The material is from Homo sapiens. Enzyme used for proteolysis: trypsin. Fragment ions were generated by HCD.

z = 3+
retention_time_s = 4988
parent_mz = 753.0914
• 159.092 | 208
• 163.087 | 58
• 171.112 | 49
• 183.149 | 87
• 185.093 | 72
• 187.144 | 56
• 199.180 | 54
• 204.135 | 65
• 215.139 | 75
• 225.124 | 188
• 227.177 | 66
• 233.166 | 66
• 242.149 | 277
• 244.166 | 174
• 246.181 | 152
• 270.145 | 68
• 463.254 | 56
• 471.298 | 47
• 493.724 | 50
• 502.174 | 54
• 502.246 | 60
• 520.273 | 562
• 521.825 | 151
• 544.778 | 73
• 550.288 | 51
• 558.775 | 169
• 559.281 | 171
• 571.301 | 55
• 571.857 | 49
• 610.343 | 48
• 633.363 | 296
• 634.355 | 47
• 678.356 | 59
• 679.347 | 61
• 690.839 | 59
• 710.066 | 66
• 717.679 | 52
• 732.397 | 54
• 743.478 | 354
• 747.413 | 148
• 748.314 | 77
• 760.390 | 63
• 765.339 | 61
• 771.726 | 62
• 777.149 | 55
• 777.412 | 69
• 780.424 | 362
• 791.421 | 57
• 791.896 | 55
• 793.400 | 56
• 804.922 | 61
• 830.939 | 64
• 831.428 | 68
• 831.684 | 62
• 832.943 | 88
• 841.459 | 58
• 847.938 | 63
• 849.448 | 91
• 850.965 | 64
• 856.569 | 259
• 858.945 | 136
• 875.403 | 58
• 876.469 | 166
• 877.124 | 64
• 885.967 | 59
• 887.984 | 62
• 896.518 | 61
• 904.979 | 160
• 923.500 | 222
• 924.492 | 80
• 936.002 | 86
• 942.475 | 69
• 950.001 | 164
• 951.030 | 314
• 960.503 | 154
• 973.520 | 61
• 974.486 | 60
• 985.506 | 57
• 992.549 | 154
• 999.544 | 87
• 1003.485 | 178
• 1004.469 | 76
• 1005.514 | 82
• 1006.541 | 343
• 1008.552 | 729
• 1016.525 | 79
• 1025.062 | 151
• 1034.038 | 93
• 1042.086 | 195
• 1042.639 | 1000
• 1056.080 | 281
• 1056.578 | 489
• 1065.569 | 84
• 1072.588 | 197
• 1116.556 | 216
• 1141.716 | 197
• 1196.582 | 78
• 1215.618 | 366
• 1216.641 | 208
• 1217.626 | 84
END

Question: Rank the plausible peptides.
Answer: LQDTC(cam)RTQLVWLVRELVK (near certain, 99%)

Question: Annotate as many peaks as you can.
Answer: 159.092 is W immonium; 225.124 is b2-NH3; 242.149 is b2; 246.181 is y2; 493.724 is b8-NH3(2+); 521.825 is y8(2+); 558.775 is b9(2+); 559.281 is b9(2+) isotope; 743.478 is y6; 747.413 is precursor-NH3(3+); 856.569 is y7; 875.403 is b7; 876.469 is b14-H2O(2+); 950.001 is b15(2+); 951.030 is y15(2+); 999.544 is y16-H2O(2+); 1006.541 is b16(2+); 1008.552 is y16(2+); 1042.639 is y8; 1056.080 is b17(2+); 1056.578 is b17(2+) isotope; 1072.588 is y17(2+); 1116.556 is b9; 1141.716 is y9; 1215.618 is b10
Probably mixed in: GNYWMLDPSSDDVFIGGTTGK/3 at m/z 754.01, with 204.135 is y2; 463.254 is y5; 520.273 is y6; 765.339 is b6; 780.424 is y8; 1196.582 is y12